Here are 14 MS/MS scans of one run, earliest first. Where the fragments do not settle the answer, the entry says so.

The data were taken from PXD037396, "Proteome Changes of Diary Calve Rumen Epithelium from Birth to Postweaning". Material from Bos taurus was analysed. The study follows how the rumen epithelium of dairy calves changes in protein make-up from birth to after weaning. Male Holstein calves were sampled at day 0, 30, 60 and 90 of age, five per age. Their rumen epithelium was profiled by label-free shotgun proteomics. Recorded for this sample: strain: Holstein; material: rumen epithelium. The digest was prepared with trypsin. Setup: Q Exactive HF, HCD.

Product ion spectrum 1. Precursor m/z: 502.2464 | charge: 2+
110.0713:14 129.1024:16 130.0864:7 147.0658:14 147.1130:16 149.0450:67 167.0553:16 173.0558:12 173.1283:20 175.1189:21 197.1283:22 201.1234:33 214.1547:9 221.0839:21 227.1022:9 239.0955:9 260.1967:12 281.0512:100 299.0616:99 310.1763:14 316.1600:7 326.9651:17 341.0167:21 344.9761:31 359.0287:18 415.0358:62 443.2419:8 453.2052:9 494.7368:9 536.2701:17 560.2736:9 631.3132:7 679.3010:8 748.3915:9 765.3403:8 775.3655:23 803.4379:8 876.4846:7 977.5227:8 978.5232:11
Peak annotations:
| m/z | ion |
|---|---|
| 175.1189 | y1 |
| 560.2736 | y6 |
| 631.3132 | y7 |
| 316.1600 | y7++ |
| 775.3655 | y9 |
| 201.1234 | a2 |
Sequence: DLGSAAEGGAR (prob. 90%)

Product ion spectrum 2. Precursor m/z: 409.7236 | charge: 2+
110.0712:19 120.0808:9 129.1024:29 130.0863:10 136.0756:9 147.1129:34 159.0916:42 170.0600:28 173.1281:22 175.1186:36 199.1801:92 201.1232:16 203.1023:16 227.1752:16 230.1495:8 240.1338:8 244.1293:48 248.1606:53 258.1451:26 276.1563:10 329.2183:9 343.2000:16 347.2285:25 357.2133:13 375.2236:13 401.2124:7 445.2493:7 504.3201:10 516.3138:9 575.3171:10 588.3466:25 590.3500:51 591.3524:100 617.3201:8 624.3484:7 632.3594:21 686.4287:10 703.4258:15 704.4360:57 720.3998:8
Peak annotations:
| m/z | ion |
|---|---|
| 147.1129 | y1 |
| 276.1563 | y2 |
| 375.2236 | y3 |
| 632.3594 | y6 |
| 129.1024 | y1-H2O |
| 130.0863 | y1-NH3 |
| 258.1451 | y2-H2O |
| 357.2133 | y3-H2O |
| 401.2124 | parent-NH3++ |
| 159.0916 | W immonium |
Sequence: WSAVVEK (prob. 95%)

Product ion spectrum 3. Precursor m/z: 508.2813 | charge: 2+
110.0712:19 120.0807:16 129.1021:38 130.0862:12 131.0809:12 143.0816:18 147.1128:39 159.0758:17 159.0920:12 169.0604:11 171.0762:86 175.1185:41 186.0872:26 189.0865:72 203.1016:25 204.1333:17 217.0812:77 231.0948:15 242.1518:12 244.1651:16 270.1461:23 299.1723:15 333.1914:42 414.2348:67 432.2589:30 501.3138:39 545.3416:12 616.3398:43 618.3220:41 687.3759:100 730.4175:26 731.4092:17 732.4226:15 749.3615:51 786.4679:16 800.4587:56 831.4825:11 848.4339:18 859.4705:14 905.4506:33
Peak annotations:
| m/z | ion |
|---|---|
| 175.1185 | y1 |
| 333.1914 | y3 |
| 618.3220 | y5 |
| 731.4092 | y6 |
| 186.0872 | b2 |
| 169.0604 | b2-NH3 |
Sequence: QGVIERTGR (prob. 80%); or NADGLIVASR (prob. 5%)
The fragments do not clearly separate these candidates.

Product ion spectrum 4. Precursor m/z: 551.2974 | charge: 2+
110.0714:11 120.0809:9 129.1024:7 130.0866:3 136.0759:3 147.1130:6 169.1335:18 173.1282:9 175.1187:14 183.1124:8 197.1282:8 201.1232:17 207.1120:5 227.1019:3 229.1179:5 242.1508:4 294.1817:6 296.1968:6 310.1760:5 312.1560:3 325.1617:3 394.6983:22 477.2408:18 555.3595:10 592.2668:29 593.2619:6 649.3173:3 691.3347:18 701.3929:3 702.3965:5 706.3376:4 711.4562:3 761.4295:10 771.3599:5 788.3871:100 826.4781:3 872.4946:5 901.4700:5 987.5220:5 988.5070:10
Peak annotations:
| m/z | ion |
|---|---|
| 175.1187 | y1 |
| 477.2408 | y4 |
| 592.2668 | y5 |
| 691.3347 | y6 |
| 788.3871 | y7 |
| 394.6983 | y7++ |
| 901.4700 | y8 |
| 988.5070 | y9 |
| 201.1232 | b2 |
| 771.3599 | y7-NH3 |
| 183.1124 | b2-H2O |
| 296.1968 | b3-H2O |
| 173.1282 | a2 |
| 169.1335 | internal-PV-CO |
| 197.1282 | internal-PV |
| 312.1560 | internal-PVD |
Sequence: ISIPVDTSNR (prob. 99%)

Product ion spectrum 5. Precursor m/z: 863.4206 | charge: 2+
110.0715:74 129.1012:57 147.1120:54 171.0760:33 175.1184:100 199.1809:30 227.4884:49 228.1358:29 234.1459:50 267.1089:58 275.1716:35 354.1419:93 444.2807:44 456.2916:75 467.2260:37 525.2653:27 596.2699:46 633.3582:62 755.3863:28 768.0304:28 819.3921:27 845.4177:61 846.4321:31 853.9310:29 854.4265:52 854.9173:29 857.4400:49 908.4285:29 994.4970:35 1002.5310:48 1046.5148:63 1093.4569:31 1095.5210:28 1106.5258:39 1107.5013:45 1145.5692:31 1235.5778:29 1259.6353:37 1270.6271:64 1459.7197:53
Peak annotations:
| m/z | ion |
|---|---|
| 147.1120 | y1 |
| 234.1459 | y2 |
| 1002.5310 | y9 |
| 1259.6353 | y11 |
| 755.3863 | y13++ |
| 354.1419 | b3 |
| 467.2260 | b4 |
| 596.2699 | b5 |
| 129.1012 | y1-H2O |
| 854.4265 | parent-H2O++ |
| 854.9173 | parent-NH3++ |
| 110.0715 | H immonium |
Sequence: SEHLEQGPMIEQLSK (prob. 99%)

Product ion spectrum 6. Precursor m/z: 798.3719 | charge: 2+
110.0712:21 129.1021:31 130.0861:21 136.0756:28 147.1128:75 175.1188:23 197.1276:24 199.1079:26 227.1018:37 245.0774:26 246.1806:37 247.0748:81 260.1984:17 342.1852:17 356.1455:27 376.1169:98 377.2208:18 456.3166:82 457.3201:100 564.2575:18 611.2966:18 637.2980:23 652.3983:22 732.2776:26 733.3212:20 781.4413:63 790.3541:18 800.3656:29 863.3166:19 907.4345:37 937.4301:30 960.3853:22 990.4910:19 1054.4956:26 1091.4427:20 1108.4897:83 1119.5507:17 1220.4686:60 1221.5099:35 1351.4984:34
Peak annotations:
| m/z | ion |
|---|---|
| 175.1188 | y1 |
| 564.2575 | y4 |
| 907.4345 | y7 |
| 1054.4956 | y8 |
| 790.3541 | b7 |
Sequence: VSPEEFTEIM(ox)NQR (prob. 90%)

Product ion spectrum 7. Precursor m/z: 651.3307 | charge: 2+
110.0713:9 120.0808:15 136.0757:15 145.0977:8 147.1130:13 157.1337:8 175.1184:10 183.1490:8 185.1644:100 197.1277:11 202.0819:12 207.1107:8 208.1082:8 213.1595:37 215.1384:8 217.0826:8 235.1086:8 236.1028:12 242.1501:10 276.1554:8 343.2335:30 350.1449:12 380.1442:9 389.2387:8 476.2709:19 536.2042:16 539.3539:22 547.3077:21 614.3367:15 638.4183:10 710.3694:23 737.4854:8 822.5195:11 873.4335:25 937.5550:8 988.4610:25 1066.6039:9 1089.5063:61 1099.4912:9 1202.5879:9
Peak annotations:
| m/z | ion |
|---|---|
| 147.1130 | y1 |
| 276.1554 | y2 |
| 389.2387 | y3 |
| 476.2709 | y4 |
| 547.3077 | y5 |
| 710.3694 | y6 |
| 873.4335 | y7 |
| 988.4610 | y8 |
| 1089.5063 | y9 |
| 1202.5879 | y10 |
| 213.1595 | b2 |
| 185.1644 | a2 |
| 197.1277 | internal-LT-H2O |
| 207.1107 | internal-YA-CO |
| 215.1384 | internal-LT |
| 217.0826 | internal-TD |
| 235.1086 | internal-YA |
| 380.1442 | internal-TDY |
| 136.0757 | Y immonium |
Sequence: VLTDYYASLEK (prob. 99%)

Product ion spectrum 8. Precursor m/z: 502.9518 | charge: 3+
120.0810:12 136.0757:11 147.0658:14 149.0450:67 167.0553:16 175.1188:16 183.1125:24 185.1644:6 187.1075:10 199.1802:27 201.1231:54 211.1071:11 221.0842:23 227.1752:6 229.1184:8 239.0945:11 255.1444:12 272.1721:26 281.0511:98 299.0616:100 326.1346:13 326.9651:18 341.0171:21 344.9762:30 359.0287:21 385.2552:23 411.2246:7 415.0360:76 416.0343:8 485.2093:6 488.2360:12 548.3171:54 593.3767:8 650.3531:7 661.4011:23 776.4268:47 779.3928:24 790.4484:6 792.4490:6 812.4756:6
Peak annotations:
| m/z | ion |
|---|---|
| 175.1188 | y1 |
| 812.4756 | y7 |
| 548.3171 | b5 |
| 120.0810 | F immonium |
| 136.0757 | Y immonium |
Sequence: IYGLTFGQKPNLR (prob. 90%)

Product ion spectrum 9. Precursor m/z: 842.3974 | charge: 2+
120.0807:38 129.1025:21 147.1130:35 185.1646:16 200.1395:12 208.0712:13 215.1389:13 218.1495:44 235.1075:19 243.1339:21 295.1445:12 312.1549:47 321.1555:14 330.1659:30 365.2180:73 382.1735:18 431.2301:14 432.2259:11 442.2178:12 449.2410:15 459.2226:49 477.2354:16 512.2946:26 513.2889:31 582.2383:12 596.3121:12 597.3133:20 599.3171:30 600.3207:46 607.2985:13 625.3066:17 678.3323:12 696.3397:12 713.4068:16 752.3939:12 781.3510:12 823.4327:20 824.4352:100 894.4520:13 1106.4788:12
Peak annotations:
| m/z | ion |
|---|---|
| 147.1130 | y1 |
| 781.3510 | y7 |
| 894.4520 | y8 |
| 597.3133 | y10++ |
| 129.1025 | y1-H2O |
| 382.1735 | y7-H2O++ |
| 120.0807 | F immonium |
Sequence: NNFDWLLHGSHDTK (prob. 90%)

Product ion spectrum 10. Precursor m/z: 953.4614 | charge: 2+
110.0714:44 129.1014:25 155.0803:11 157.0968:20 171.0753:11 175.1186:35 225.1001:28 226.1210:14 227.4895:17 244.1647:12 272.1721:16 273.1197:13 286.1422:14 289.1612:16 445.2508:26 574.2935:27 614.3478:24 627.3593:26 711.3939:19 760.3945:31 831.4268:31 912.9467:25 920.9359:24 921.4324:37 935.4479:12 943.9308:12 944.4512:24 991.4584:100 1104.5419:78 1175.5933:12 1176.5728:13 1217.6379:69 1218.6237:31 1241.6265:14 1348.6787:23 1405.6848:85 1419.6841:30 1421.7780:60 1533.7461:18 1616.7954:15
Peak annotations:
| m/z | ion |
|---|---|
| 175.1186 | y1 |
| 289.1612 | y2 |
| 445.2508 | y4 |
| 574.2935 | y5 |
| 760.3945 | y7 |
| 831.4268 | y8 |
| 991.4584 | y9 |
| 1104.5419 | y10 |
| 1217.6379 | y11 |
| 1348.6787 | y12 |
| 1405.6848 | y13 |
| 1533.7461 | y14 |
| 157.0968 | b2 |
| 286.1422 | b3 |
| 129.1014 | a2 |
| 944.4512 | parent-H2O++ |
| 273.1197 | internal-SQG |
Sequence: GVESQGMLLC(cam)ASVEGVNR (prob. 99%)

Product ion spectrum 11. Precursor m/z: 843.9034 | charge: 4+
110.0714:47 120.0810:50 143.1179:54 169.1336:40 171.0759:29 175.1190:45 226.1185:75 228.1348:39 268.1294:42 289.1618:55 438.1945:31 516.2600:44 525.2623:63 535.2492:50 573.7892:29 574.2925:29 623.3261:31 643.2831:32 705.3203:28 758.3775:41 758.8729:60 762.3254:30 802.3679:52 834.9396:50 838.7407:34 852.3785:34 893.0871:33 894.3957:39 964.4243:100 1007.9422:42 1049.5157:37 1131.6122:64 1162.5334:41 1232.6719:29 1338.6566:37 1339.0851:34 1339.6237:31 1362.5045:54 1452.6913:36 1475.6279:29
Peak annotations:
| m/z | ion |
|---|---|
| 175.1190 | y1 |
| 762.3254 | y6 |
| 1362.5045 | y11 |
| 1475.6279 | y12 |
| 964.4243 | y16++ |
| 643.2831 | y16+++ |
| 1007.9422 | y17++ |
| 1162.5334 | y20++ |
| 1049.5157 | b10 |
| 525.2623 | b10++ |
| 573.7892 | b11++ |
| 623.3261 | b12++ |
| 516.2600 | b10-H2O++ |
| 110.0714 | H immonium |
| 574.2925 | b11++ iso1 |
Sequence: VSIHSLGHMSPVLSPQNLLSC(cam)DTHNQQGC(cam)R (prob. 90%)

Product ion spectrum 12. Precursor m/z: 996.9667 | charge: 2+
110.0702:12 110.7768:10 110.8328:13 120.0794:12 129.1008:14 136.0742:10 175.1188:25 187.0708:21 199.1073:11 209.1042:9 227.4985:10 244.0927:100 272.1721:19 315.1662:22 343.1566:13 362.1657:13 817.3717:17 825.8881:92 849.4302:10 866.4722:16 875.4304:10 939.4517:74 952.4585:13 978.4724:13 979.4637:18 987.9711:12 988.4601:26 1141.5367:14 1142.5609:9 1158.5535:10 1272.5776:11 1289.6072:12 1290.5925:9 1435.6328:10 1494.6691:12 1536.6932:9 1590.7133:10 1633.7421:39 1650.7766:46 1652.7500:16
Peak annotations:
| m/z | ion |
|---|---|
| 175.1188 | y1 |
| 272.1721 | y2 |
| 866.4722 | y6 |
| 1158.5535 | y8 |
| 1289.6072 | y9 |
| 1650.7766 | y12 |
| 825.8881 | y12++ |
| 875.4304 | y13++ |
| 939.4517 | y15++ |
| 187.0708 | b2 |
| 244.0927 | b3 |
| 343.1566 | b4 |
| 849.4302 | y6-NH3 |
| 978.4724 | y7-NH3 |
| 1141.5367 | y8-NH3 |
| 1272.5776 | y9-NH3 |
| 1435.6328 | y10-NH3 |
| 1536.6932 | y11-NH3 |
| 1633.7421 | y12-NH3 |
| 817.3717 | y12-NH3++ |
| 315.1662 | a4 |
| 987.9711 | parent-H2O++ |
| 988.4601 | parent-NH3++ |
| 199.1073 | internal-PT |
| 120.0794 | F immonium |
| 136.0742 | Y immonium |
Sequence: DAGVPTYMYEFQYRPR (prob. 99%)

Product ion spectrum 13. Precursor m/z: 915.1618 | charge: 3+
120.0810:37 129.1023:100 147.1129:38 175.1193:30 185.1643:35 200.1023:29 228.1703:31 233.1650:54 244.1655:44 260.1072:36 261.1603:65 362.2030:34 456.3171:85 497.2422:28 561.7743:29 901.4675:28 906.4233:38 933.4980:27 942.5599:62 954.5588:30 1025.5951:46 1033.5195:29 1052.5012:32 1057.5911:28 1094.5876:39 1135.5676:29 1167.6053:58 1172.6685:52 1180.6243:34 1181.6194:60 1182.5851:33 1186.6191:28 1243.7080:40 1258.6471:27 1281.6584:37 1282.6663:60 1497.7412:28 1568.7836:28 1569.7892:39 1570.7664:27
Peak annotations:
| m/z | ion |
|---|---|
| 147.1129 | y1 |
| 362.2030 | y3 |
| 942.5599 | y9 |
| 1057.5911 | y10 |
| 1186.6191 | y11 |
| 1258.6471 | y22++ |
| 228.1703 | b2 |
| 1135.5676 | b9 |
| 901.4675 | b15++ |
| 129.1023 | y1-H2O |
| 1282.6663 | y12-NH3 |
Sequence: VKEWVNQNHPVLLEDPVLSAISQK (prob. 90%)

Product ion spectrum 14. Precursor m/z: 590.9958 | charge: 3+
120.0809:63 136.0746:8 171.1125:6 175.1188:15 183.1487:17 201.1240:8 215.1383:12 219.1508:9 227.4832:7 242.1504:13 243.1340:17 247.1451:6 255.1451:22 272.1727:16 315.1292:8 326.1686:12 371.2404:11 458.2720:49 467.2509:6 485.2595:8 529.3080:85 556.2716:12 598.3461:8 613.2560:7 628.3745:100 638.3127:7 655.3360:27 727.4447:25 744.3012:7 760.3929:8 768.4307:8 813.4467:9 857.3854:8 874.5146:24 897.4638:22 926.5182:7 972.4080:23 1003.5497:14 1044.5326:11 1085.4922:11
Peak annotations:
| m/z | ion |
|---|---|
| 175.1188 | y1 |
| 272.1727 | y2 |
| 371.2404 | y3 |
| 458.2720 | y4 |
| 529.3080 | y5 |
| 628.3745 | y6 |
| 727.4447 | y7 |
| 874.5146 | y8 |
| 1003.5497 | y9 |
| 242.1504 | b2 |
| 556.2716 | b5 |
| 655.3360 | b6 |
| 768.4307 | b7 |
| 897.4638 | b8 |
| 1044.5326 | b9 |
| 255.1451 | y2-NH3 |
| 638.3127 | b6-NH3 |
| 171.1125 | internal-VA |
| 215.1383 | internal-LE-CO |
| 219.1508 | internal-FV-CO |
| 243.1340 | internal-LE |
| 247.1451 | internal-FV |
| 315.1292 | internal-QEG |
| 120.0809 | F immonium |
Sequence: LQEGQVLEFVVASVPR (prob. 99%)